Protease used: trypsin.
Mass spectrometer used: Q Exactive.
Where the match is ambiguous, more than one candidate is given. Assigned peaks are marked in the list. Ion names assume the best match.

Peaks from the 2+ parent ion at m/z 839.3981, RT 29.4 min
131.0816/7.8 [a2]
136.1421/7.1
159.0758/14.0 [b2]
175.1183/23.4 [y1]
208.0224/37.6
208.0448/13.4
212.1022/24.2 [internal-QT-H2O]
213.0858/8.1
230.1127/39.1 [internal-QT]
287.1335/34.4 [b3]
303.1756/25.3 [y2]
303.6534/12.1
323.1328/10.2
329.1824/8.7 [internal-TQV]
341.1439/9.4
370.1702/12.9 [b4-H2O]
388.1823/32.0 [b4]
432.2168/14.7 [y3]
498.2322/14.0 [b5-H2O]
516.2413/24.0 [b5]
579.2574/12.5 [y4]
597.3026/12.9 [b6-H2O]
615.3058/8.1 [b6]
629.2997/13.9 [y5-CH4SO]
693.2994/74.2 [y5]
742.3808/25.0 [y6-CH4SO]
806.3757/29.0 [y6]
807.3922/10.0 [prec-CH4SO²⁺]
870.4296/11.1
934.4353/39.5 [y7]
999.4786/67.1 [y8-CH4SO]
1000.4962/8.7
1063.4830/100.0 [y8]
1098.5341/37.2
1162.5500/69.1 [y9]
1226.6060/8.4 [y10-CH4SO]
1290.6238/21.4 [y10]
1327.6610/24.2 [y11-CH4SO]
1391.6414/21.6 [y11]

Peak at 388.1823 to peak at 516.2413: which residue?
For a gap of 128.0590, the match is glutamine (Q), with residue mass 128.0586.

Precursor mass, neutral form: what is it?
1676.782 Da, calculated as (m/z − 1.00728) × 2.

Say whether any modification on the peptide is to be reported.
Yes. To be listed: oxidation on M11.

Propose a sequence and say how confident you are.
SAQTQVEQINM(+15.99)EQR (0.99)

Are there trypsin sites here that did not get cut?
No site was missed.

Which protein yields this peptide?
Protein translocase subunit SecA (secA, A0A9R0UD92), residues 643 to 656.

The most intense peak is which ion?
Ion y8 is the peak at m/z 1063.4830: the last 8 residues (EQINMEQR), charge 1+.

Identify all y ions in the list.
y1, y2, y3, y4, y5, y6, y7, y8, y9, y10 and y11.